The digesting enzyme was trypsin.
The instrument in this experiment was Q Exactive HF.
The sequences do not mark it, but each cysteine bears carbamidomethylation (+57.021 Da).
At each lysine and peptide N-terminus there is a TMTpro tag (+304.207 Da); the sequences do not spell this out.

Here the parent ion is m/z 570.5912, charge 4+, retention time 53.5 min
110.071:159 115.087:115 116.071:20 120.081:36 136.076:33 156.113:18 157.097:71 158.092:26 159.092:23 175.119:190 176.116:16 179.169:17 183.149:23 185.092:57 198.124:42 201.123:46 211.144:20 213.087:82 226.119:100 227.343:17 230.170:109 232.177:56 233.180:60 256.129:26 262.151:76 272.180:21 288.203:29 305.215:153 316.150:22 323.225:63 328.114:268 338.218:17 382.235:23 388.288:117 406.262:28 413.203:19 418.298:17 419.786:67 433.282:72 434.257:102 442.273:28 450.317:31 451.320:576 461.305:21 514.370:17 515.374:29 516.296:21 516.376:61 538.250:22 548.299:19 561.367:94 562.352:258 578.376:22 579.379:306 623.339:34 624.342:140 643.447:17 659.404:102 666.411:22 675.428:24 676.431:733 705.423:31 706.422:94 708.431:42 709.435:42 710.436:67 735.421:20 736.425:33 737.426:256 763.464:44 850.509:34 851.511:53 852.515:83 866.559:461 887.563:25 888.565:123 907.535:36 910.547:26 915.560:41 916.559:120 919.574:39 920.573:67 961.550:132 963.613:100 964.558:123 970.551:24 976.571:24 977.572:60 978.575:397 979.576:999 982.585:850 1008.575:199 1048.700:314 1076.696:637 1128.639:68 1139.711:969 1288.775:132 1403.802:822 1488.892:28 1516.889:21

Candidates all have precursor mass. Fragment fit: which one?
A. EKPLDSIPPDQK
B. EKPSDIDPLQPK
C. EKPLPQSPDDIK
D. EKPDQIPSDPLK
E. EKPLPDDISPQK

Answer E: EKPLPDDISPQK. In terms of matched b and y ions, the counts are 7 for A, 5 for B, 5 for C, 4 for D and 12 for E.

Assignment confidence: 0.99
Explained peaks: {"cleaved tag": 305.22, "internal DIS": 316.15, "internal PDD": 328.11, "y4(2+)": 382.24, "a1": 406.26, "internal DISP": 413.20, "b1": 434.26, "y1": 451.32, "internal PLPDD": 538.25, "y2-H2O": 561.37, "y2-NH3": 562.35, "b5-H2O(2+)": 578.38, "y2": 579.38, "internal KPL": 643.45, "y3-NH3": 659.40, "y3": 676.43, "y4": 763.46, "b2": 866.56, "b3": 963.61, "a4": 1048.70, "b4": 1076.70, "b6": 1288.78, "b7": 1403.80, "a8": 1488.89, "b8": 1516.89}